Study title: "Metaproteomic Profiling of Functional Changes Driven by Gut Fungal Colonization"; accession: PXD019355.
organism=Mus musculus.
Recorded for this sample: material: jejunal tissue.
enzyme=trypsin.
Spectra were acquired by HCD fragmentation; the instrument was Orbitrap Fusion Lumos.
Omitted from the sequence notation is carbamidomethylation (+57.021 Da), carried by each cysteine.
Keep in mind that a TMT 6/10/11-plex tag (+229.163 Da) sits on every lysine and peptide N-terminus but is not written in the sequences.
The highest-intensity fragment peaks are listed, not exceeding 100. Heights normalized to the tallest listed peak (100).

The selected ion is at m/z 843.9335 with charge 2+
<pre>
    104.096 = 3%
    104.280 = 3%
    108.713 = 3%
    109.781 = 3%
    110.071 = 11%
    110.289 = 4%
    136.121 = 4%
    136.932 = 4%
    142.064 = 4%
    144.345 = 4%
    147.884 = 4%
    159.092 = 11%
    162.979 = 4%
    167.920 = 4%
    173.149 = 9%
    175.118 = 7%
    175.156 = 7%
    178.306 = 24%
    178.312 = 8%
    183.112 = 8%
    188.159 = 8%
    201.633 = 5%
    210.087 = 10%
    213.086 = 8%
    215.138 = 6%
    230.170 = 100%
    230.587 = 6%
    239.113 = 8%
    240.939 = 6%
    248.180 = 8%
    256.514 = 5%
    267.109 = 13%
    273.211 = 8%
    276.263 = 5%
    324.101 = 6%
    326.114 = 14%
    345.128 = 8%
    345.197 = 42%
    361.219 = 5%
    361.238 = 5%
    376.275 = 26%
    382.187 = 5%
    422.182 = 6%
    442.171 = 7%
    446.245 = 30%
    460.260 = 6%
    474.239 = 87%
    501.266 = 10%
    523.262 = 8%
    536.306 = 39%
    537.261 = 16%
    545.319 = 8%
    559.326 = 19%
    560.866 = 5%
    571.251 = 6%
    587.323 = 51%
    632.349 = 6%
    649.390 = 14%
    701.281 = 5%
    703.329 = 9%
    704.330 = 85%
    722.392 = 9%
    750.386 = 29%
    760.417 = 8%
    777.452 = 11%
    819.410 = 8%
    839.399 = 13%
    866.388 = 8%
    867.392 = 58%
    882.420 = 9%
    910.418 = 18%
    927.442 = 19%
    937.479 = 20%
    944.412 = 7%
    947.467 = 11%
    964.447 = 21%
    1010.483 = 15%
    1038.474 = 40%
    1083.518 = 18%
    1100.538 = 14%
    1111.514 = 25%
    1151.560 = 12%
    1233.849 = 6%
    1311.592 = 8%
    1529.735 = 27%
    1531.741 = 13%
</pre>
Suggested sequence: DEIYCQICK
Certainty: confident
Formula: C67[13C]8H121N15[15N]2O22S2 | Theoretical neutral mass: 1685.8523 Da | Precursor error: +0.1 ppm | Matched intensity: 49% | Cleavages seen: 8 of 8 | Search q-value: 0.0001 | Protein match: Unconventional myosin-VIIb (Myo7b, Q99MZ6) | Protein positions: 1105-1113 | Protein's organism: Mus musculus | Precursor neutral mass: 1685.852 Da
Peak identities:
intact tag: 230.170
b1: 345.197
y1: 376.275
a2: 446.245
b2: 474.239
y2: 536.306
a3: 559.326
b3: 587.323
y3: 649.390
a4: 722.392
b4: 750.386
y4-NH3: 760.417
y4: 777.452
a5: 882.420
b5: 910.418
y5: 937.479
a6: 1010.483
b6: 1038.474
y6-NH3: 1083.518
y6: 1100.538
b7: 1151.560
b8: 1311.592